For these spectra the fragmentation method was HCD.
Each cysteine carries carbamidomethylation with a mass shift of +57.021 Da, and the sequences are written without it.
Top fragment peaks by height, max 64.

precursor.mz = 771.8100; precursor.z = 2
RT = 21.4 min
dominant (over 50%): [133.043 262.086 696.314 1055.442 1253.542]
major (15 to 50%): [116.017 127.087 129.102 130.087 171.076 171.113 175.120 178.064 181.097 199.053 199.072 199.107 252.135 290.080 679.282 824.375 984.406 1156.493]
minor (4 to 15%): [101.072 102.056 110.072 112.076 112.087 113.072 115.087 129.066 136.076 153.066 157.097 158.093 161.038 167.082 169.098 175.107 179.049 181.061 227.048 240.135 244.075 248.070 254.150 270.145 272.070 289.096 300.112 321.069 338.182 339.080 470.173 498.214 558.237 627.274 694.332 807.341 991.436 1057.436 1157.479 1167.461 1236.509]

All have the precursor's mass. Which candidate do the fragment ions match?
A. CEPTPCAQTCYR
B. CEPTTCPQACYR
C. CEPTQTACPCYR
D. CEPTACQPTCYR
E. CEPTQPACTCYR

Best fit: D
The matched b and y ions number 8 for A, 8 for B, 8 for C, 11 for D and 8 for E.

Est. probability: 0.99
Interpreted peaks:
175.120,y1
338.182,y2
498.214,y3
696.314,y5
824.375,y6
984.406,y7
1055.442,y8
1156.493,y9
1253.542,y10
627.274,y10^2
290.080,b2
158.093,y1-17
679.282,y5-17
807.341,y6-17
1236.509,y10-17
272.070,b2-18
470.173,b4-18
133.043,a1
262.086,a2
171.113,internal-PT-28
181.097,internal-PT-18
199.107,internal-PT
252.135,internal-PTA-18
270.145,internal-PTA
289.096,internal-CQ
558.237,internal-PTACQ
101.072,immonium Q
102.056,immonium E
112.087,immonium R-17
136.076,immonium Y